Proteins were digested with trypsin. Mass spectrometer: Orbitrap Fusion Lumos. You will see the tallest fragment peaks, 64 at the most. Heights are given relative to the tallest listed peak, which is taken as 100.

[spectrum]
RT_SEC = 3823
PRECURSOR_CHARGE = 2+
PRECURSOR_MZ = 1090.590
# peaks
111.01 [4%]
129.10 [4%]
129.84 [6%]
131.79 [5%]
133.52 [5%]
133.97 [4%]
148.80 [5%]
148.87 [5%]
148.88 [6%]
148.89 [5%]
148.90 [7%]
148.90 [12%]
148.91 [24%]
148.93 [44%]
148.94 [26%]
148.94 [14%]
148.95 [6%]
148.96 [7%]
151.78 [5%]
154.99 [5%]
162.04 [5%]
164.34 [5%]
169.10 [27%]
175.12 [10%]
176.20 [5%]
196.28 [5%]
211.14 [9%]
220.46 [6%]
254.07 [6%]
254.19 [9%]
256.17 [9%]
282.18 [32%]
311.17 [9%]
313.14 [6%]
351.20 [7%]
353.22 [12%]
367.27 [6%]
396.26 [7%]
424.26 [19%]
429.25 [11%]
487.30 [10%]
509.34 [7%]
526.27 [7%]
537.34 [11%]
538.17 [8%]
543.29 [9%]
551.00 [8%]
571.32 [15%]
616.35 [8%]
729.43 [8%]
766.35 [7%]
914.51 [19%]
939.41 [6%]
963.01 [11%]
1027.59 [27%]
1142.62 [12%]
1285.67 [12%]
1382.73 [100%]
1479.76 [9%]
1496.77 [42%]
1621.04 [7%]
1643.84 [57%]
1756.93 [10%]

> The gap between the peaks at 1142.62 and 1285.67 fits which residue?
Subtraction gives 143.05, which matches the residue mass of glutamate (E) with methylation (143.06).

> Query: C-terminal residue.
Arginine (R).

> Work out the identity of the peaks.
175.12 = y1; 487.30 = y4; 616.35 = y5; 729.43 = y6; 914.51 = y8; 1027.59 = y9; 1142.62 = y10; 1285.67 = y11; 1382.73 = y12; 1496.77 = y13; 1643.84 = y14; 1756.93 = y15; 963.01 = y17++; 256.17 = b3; 353.22 = b4; 424.26 = b5; 537.34 = b6; 396.26 = a5; 509.34 = a6; 169.10 = internal PA; 211.14 = internal LP; 282.18 = internal ALP; 429.25 = internal PAIF; 543.29 = internal PAIFN

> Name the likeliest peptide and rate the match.
AALPAIFNPE[+14.0157]DLNALEQALR (high)